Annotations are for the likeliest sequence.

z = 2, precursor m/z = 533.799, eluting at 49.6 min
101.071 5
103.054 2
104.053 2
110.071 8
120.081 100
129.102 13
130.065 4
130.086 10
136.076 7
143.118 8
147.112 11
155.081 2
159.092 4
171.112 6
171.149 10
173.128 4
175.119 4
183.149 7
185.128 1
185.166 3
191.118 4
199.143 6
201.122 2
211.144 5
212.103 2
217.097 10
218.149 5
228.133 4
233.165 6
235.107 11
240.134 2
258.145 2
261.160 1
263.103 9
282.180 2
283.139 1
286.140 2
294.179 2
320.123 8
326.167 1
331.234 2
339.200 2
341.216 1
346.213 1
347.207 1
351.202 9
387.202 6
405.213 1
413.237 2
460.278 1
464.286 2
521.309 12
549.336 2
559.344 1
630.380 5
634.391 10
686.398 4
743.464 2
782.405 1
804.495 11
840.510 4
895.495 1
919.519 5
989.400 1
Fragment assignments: [(147.112, "y1"), (294.179, "y2"), (351.202, "y3"), (464.286, "y4"), (521.309, "y5"), (261.160, "y5²⁺"), (634.391, "y6"), (804.495, "y8"), (919.519, "y9"), (263.103, "b2"), (320.123, "b3"), (129.102, "y1-H2O"), (130.086, "y1-NH3"), (235.107, "a2"), (143.118, "internal GL-CO"), (171.112, "internal GL"), (228.133, "internal GLG"), (286.140, "internal DGL"), (341.216, "internal GLLG"), (120.081, "immonium F")]
Best match: FDGLLGLGFK (prob. 99%)
PTMs: none; Formula: C52H79N11O13; Bonds covered: 9 of 9; Residues whose order the peaks leave open: none

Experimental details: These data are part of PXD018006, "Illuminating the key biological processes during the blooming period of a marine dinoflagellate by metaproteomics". Sample from Prorocentrum donghaiense. Sample details: material: cells (field phytoplankton); setting: coastal sea, dinoflagellate bloom area; extract: tryptic peptides, high-pH reversed-phase fraction. The digestion used trypsin. Note that the data were acquired on Q Exactive HF with HCD fragmentation.